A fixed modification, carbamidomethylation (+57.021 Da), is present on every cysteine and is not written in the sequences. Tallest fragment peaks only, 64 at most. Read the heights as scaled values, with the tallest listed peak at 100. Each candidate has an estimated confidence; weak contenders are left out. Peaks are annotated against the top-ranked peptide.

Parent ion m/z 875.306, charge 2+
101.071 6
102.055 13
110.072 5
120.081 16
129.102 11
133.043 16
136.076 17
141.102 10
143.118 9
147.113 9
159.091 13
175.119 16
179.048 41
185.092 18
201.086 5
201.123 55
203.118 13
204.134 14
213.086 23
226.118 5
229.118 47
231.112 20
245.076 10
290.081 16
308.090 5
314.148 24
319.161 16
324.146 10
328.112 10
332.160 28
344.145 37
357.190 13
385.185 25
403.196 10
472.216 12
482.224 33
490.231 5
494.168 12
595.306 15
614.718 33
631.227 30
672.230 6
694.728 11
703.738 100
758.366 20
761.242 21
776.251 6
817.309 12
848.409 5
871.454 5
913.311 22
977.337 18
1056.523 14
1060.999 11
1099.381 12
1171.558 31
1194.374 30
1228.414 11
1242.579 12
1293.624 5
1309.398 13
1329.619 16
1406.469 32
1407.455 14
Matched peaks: 102.055 [immonium E] | 110.072 [immonium H] | 133.043 [immonium C(cam)] | 159.091 [immonium W] | 179.048 [y1] | 185.092 [DP-CO internal] | 201.123 [a2] | 213.086 [DP internal] | 229.118 [b2] | 245.076 [ED internal] | 290.081 [y2-H2O] | 308.090 [y2] | 324.146 [WH internal] | 328.112 [DPD internal] | 344.145 [b3] | 494.168 [y3] | 631.227 [y4] | 694.728 [y10-H2O^2+] | 703.738 [y10^2+] | 761.242 [y11^2+] | 776.251 [PDGCCW internal] | 817.309 [y5] | 977.337 [y6] | 1194.374 [y8] | 1406.469 [y10]
First choice: VEDPDGCCWHWEC (99%)
PTMs: only the fixed ones
Elemental formula: C73H96N20O25S3
Monoisotopic mass: 1748.6018 Da
Share of listed intensity explained: 51%
Bonds covered: 9 of 12
Source protein: Mucin-2 (MUC2, Q02817)
Precursor neutral mass: 1748.597 Da
Order not shown by the fragments: V1-E2, P4-D5, G6-C7

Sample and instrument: Sample source (organism): Homo sapiens. Recorded for this sample: material: colorectal tissue, microdissected cells (FFPE); clinical group: normal mucosa. Precursor fragmentation: HCD.